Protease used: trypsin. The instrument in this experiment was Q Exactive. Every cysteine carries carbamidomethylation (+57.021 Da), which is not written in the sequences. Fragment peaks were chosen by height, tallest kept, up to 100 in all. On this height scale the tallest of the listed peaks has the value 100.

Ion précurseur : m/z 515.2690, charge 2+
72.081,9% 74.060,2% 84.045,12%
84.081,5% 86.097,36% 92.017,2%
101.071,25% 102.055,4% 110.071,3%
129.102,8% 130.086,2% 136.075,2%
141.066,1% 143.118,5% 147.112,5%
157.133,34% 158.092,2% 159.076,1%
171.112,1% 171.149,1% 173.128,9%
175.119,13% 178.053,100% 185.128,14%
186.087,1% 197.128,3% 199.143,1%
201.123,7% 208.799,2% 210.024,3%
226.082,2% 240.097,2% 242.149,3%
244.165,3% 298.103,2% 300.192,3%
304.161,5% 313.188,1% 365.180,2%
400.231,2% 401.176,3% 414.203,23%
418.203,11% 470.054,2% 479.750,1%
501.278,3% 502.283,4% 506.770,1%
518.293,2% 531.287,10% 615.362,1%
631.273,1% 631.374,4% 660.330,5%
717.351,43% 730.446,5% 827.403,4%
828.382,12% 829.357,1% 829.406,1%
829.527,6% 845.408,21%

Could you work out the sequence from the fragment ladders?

Precursor m/z 515.2690, charge 2+, neutral mass 1028.523 Da.

The y-ion series, read from the C-terminus, with a start of 19.018 (water plus a proton):
y1 175.119: +156.101 = R
y2 304.161: +129.042 = E
y3 418.203: +114.042 = N
y4 531.287: +113.084 = L/I
y5 660.330: +129.043 = E
y6 717.351: +57.021 = G
y7 845.408: +128.057 = Q
Gap between the last y ion and the whole peptide (MH+): 184.12 = perhaps A + L/I (order unknown)

b ions read from the N-terminal end; the starting point is a proton (1.007):
b2 185.128: +184.121 = perhaps A + L/I (order unknown)
b3 313.188: +128.060 = Q

These steps get as far as <184.121>QGELNER, leaving the gaps open. I and L are not distinguished.

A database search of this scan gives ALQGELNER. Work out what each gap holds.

- AL: calculated 184.121, observed 184.121
Its calculated mass is 1028.525 Da, and the precursor gives 1028.523.

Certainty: almost certain
Peak labels: 717.351 (y6), 86.097 (L/I immonium), 157.133 (a2), 101.071 (Q immonium), 414.203 (y7-H2O^2), 845.408 (y7), 185.128 (b2), 175.119 (y1), 84.045 (E-H2O immonium), 828.382 (y7-NH3), 418.203 (y3), 531.287 (y4), 660.330 (y5), 304.161 (y2), 102.055 (E immonium), 827.403 (y7-H2O), 401.176 (y3-NH3), 242.149 (int LQ), 158.092 (y1-NH3), 186.087 (int QG), 479.750 (y8^2), 313.188 (b3)